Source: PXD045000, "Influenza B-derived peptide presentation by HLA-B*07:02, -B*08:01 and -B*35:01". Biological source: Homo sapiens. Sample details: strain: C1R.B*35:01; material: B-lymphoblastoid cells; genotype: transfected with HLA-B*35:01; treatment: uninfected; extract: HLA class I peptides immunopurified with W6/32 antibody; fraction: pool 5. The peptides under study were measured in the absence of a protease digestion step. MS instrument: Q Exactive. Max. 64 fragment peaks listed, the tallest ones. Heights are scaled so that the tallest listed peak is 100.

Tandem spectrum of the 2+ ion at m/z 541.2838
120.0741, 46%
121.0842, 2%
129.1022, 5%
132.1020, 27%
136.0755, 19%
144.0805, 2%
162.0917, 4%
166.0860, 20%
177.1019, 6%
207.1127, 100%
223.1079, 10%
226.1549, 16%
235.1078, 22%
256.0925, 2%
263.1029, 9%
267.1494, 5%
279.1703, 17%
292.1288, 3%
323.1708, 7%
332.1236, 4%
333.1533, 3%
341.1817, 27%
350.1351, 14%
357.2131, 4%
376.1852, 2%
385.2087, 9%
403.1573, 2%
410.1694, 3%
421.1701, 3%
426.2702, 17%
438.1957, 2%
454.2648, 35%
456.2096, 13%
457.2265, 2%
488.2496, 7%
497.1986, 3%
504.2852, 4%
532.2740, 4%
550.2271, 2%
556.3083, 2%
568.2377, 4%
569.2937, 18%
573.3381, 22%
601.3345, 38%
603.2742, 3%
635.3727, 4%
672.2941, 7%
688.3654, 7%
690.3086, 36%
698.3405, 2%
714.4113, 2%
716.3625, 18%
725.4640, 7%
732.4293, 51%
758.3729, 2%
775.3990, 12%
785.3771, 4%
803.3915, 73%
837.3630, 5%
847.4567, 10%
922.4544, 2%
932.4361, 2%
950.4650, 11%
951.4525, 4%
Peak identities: 132.1020 = y1 +L, 279.1703 = y2 +F, 635.3727 = y5 +KDI, 732.4293 = y6 +P, 847.4567 = y7 +D, 235.1078 = b2 +SF, 350.1351 = b3 +D, 690.3086 = b6 +PKD, 803.3915 = b7 +I, 950.4650 = b8 +F, 332.1236 = b3-H2O, 672.2941 = b6-H2O, 785.3771 = b7-H2O, 207.1127 = a2, 775.3990 = a7, 532.2740 = precursor-H2O 2+, 226.1549 = int(PK), 263.1029 = int(FD), 341.1817 = int(DPK), 357.2131 = int(KDI), 376.1852 = int(DIF), 454.2648 = int(PKDI), 456.2096 = int(DPKD), 488.2496 = int(FDPK), 504.2852 = int(KDIF), 601.3345 = int(PKDIF)
Best match: SFDPKDIFL (high)
Error: +3.6 ppm; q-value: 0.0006; Order taken from the database: S1-F2, K5-D6